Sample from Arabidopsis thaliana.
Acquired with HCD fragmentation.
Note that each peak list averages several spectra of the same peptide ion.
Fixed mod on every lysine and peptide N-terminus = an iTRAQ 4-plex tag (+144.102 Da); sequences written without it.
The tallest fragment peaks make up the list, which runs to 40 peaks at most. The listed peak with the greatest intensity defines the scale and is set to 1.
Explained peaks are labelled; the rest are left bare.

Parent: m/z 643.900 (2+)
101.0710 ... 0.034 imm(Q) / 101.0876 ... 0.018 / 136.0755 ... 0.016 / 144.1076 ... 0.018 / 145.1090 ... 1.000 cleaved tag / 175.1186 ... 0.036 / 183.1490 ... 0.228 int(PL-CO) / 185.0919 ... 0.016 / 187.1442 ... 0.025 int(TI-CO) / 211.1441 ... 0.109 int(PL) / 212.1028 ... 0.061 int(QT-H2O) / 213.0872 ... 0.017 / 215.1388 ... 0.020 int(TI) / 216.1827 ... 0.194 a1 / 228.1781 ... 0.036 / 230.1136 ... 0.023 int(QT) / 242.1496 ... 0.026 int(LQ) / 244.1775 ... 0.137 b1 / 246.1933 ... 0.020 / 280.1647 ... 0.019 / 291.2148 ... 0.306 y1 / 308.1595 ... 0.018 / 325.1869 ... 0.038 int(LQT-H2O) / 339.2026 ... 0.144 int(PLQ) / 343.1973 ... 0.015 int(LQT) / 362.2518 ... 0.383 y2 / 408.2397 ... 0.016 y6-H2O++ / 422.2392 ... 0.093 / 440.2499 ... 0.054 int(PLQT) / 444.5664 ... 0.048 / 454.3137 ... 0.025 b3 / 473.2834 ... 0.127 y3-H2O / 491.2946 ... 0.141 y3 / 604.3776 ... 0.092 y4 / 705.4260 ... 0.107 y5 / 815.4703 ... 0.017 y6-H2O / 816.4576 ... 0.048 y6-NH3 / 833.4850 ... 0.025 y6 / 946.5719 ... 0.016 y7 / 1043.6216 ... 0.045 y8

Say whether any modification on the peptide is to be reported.
No reportable modification.

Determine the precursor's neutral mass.
Evaluating 2 × (m/z − 1.00728) gives 1285.785 Da.

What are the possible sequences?
VPLQTIEAK [99%]

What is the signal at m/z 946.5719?
m/z 946.5719 is due to y7, that is, the last 7 residues (LQTIEAK), charge 1+.